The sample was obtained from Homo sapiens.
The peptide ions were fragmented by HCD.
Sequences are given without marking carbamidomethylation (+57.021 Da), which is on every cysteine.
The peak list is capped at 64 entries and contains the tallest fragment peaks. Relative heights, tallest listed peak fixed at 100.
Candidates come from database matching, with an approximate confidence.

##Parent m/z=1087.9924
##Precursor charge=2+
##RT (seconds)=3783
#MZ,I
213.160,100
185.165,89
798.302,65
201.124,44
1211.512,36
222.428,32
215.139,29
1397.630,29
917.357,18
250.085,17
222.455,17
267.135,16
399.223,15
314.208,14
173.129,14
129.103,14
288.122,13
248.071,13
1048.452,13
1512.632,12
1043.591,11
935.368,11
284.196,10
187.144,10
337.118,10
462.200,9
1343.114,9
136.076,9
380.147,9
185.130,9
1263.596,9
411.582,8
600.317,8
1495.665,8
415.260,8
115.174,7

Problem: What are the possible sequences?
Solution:
1. VLADTYDSVYLHPNSYSCA (prob. 0.99)

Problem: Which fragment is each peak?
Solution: b2 213.160, a2 185.165, y7 798.302, y10 1211.512, y8-H2O 917.357, y2 250.085, b4 399.223, int. SC 248.071, y9 1048.452, y13 1512.632, y8 935.368, b3 284.196, y3 337.118, int. PNSY 462.200, immonium Y 136.076, int. DTY 380.147, int. LA 185.130

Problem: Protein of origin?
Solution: Protein deacetylase HDAC6 (HDAC6, Q9UBN7), residues 166 to 184.

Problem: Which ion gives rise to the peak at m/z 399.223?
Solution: That's b4 at m/z 399.223, in other words the first 4 residues (VLAD), charge 1+.

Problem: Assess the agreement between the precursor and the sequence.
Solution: The calculated m/z comes out at 1087.9886, for an error of +3.5 ppm.